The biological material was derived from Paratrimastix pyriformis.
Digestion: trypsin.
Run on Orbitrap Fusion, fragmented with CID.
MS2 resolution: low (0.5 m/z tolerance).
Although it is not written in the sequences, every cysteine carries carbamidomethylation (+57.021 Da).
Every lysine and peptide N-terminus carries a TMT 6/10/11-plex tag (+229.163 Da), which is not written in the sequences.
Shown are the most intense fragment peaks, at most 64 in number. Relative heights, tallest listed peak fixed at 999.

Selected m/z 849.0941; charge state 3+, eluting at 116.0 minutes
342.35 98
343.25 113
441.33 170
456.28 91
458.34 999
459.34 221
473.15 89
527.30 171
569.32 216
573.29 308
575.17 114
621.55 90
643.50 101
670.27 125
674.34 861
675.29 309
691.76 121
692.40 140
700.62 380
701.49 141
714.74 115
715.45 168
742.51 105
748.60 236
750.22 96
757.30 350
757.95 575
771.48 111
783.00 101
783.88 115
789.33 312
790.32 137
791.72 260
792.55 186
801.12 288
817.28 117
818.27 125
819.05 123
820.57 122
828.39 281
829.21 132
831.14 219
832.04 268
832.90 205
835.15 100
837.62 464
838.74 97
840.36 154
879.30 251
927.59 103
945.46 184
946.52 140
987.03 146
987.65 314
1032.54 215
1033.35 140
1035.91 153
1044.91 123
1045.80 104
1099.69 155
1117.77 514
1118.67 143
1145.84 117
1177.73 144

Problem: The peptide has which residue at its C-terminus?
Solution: R, that is, arginine.

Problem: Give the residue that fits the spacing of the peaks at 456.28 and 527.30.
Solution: Between the peaks lies a gap of 71.02, matching alanine (A), for which the residue mass is 71.04.

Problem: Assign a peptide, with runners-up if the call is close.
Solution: LLAM[+15.9949]PSDGSPADLSVGDTDPSVR
Assignment confidence: very strong, 99%

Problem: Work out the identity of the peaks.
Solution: 343.25 b1, 456.28 b2, 458.34 y4, 459.34 y4+i, 527.30 b3, 573.29 y5, 643.50 b11(2+), 674.34 y6, 675.29 y6+i, 700.62 b12(2+), 757.30 b13(2+), 771.48 b5, 789.33 y7, 790.32 y7+i, 801.12 b14(2+), 828.39 y8-H2O, 829.21 y8-H2O+i, 945.46 y9, 946.52 y9+i, 987.03 b18(2+), 1032.54 y10, 1033.35 y10+i

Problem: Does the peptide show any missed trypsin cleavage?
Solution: No missed sites.

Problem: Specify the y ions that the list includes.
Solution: y4, y5, y6, y7, y9 and y10.

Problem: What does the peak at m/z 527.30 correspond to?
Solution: m/z: 527.30 | Ion: b3 | Description: the first 3 residues (LLA), charge 1+